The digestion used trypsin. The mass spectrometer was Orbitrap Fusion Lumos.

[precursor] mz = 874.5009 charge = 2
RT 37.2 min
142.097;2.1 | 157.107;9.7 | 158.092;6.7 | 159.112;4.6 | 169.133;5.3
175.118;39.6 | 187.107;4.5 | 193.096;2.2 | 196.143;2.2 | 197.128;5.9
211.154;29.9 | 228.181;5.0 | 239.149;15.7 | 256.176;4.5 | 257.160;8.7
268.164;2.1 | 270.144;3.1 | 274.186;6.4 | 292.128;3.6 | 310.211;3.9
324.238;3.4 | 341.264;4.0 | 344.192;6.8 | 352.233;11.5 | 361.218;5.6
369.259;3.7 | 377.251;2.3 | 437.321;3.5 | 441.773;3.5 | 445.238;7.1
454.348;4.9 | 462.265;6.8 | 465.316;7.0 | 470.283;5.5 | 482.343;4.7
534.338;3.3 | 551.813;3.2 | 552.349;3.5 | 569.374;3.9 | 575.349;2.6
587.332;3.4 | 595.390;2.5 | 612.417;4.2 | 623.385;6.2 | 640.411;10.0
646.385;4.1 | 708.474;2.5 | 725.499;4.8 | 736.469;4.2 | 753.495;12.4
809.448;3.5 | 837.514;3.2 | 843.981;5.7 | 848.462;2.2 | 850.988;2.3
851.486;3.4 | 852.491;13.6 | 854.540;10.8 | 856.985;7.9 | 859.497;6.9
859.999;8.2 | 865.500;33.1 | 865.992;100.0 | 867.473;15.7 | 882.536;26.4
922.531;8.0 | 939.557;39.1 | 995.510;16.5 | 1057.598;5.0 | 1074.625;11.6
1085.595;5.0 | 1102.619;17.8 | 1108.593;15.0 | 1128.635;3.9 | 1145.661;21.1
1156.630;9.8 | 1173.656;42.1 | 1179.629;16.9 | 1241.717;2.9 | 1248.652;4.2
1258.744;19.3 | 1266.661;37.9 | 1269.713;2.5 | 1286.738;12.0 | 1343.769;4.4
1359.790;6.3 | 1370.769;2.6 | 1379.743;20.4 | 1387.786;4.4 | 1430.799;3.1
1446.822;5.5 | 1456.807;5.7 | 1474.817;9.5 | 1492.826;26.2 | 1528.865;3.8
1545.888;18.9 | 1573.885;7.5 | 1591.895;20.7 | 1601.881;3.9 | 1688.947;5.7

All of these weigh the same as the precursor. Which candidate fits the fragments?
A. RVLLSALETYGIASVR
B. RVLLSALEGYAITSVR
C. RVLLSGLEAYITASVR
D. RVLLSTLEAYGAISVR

(B)
Matched b and y ions by option: 21 for A, 32 for B, 21 for C and 15 for D.

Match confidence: 99%
Assigned peaks: 175.118 is y1; 274.186 is y2; 361.218 is y3; 462.265 is y4; 575.349 is y5; 646.385 is y6; 809.448 is y7; 995.510 is y9; 1108.593 is y10; 1179.629 is y11; 1266.661 is y12; 1379.743 is y13; 1492.826 is y14; 1591.895 is y15; 256.176 is b2; 369.259 is b3; 482.343 is b4; 569.374 is b5; 640.411 is b6; 753.495 is b7; 882.536 is b8; 441.773 is b8²⁺; 939.557 is b9; 470.283 is b9²⁺; 1102.619 is b10; 551.813 is b10²⁺; 1173.656 is b11; 587.332 is b11²⁺; 1286.738 is b12; 1387.786 is b13; 1474.817 is b14; 1573.885 is b15; 157.107 is y1-H2O; 158.092 is y1-NH3; 257.160 is y2-NH3; 344.192 is y3-NH3; 445.238 is y4-NH3; 848.462 is y8-H2O; 1248.652 is y12-H2O; 239.149 is b2-NH3; 352.233 is b3-NH3; 465.316 is b4-NH3; 552.349 is b5-NH3; 623.385 is b6-NH3; 736.469 is b7-NH3; 922.531 is b9-NH3; 1085.595 is b10-NH3; 1156.630 is b11-NH3; 1269.713 is b12-NH3; 1370.769 is b13-NH3; 1456.807 is b14-H2O; 228.181 is a2; 341.264 is a3; 454.348 is a4; 612.417 is a6; 725.499 is a7; 854.540 is a8; 1074.625 is a10; 1145.661 is a11; 1258.744 is a12; 1359.790 is a13; 1446.822 is a14; 1545.888 is a15; 865.500 is p-H2O²⁺; 865.992 is p-NH3²⁺; 159.112 is SV-CO internal; 187.107 is SV internal; 292.128 is GYA internal